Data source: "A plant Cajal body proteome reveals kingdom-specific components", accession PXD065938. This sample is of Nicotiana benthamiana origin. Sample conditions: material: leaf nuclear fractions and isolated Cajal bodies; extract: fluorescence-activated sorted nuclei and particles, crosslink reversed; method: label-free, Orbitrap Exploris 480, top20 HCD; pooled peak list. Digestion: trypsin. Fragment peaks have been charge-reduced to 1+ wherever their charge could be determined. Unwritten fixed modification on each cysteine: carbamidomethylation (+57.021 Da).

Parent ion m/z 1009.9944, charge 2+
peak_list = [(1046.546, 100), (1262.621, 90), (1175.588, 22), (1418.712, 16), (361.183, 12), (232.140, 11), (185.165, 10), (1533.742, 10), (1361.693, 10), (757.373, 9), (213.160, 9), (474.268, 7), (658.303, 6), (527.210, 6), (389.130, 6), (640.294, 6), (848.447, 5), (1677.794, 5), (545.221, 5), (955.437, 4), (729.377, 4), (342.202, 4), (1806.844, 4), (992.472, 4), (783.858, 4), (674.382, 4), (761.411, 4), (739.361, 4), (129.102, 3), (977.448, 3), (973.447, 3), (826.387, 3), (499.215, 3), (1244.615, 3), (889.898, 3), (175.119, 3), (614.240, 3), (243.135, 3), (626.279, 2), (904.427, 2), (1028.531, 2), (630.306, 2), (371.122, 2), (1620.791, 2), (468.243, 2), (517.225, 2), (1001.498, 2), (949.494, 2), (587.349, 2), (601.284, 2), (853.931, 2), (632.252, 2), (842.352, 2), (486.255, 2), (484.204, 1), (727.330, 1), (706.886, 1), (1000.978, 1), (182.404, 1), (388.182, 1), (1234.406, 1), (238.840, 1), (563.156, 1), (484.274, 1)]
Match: VLEGSDGVSEPTSSSLIEGR
Confidence: 99%
PTMs: none
Chemical formula: C83H139N23O35
Calculated mass: 2017.9804 Da
Measured neutral mass: 2017.974 Da
Ion assignments:
  175.12 y1
  232.14 y2
  361.18 y3
  474.27 y4
  587.35 y5
  674.38 y6
  761.41 y7
  848.45 y8
  949.49 y9
  1046.55 y10
  1175.59 y11
  1262.62 y12
  1361.69 y13
  1418.71 y14
  1533.74 y15
  1677.79 y17
  1806.84 y18
  213.16 b2
  342.20 b3
  486.26 b5
  601.28 b6
  658.30 b7
  757.37 b8
  973.45 b10
  1028.53 y10-H2O
  1244.62 y12-H2O
  468.24 b5-H2O
  640.29 b7-H2O
  739.36 b8-H2O
  826.39 b9-H2O
  955.44 b10-H2O
  185.17 a2
  630.31 a7
  729.38 a8
  243.14 int. LE
  389.13 int. EGSD